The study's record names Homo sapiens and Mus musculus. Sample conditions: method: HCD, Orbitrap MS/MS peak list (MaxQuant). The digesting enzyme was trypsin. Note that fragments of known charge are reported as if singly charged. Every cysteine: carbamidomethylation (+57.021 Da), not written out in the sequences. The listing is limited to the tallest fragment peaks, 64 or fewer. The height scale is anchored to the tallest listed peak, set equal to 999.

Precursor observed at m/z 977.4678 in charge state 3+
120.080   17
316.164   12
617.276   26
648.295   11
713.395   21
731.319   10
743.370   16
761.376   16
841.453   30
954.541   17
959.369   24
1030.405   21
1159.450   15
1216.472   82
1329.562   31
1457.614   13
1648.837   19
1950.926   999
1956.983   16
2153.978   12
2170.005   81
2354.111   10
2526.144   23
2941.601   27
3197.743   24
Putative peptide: no confident match
Precursor neutral mass: 2929.382 Da